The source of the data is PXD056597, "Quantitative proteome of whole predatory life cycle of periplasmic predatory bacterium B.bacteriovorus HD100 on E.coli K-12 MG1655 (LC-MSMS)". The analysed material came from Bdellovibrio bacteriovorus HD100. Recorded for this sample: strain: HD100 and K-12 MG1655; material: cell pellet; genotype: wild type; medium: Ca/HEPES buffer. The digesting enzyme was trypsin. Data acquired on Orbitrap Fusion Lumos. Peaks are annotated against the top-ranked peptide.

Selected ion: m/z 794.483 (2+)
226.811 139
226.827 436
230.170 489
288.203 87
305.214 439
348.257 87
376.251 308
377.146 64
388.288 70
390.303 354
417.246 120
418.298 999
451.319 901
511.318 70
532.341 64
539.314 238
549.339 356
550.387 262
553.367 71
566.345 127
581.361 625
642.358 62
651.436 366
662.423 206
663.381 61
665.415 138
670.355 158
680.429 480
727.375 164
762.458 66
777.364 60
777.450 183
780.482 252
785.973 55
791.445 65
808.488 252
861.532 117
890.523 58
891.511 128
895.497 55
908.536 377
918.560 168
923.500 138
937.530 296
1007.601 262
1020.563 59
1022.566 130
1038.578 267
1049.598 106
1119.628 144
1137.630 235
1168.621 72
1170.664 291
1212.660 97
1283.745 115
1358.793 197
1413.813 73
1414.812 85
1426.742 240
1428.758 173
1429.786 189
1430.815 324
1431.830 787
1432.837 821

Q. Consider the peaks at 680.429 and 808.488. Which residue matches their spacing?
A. The gap equals 128.059 and corresponds to glutamine (Q), which has a residue mass of 128.059.

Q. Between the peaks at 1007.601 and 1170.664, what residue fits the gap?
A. Subtraction gives 163.063, which matches the residue mass of tyrosine (Y) (163.063).

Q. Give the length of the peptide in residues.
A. 8 amino acid residues.

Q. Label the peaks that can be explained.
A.
451.319	y(1)
550.387	y(2)
651.436	y(3)
780.482	y(4)
908.536	y(5)
1007.601	y(6)
1170.664	y(7)
418.298	b(1)
581.361	b(2)
680.429	b(3)
808.488	b(4)
937.530	b(5)
1038.578	b(6)
890.523	y(5)-18
891.511	y(5)-17
662.423	b(3)-18
1020.563	b(6)-18
1119.628	b(7)-18
390.303	a(1)
553.367	a(2)
785.973	prec-17(2+)
305.214	intact tag

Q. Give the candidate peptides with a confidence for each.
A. [TMTpro]-LYVQETVK[TMTpro]
Certainty: 99%
Competing matches: none close

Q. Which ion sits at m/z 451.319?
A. The ion y(1) accounts for m/z 451.319: the last residue (K), charge 1+.

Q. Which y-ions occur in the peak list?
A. y1, y2, y3, y4, y5, y6 and y7.

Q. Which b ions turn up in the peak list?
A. b1, b2, b3, b4, b5 and b6.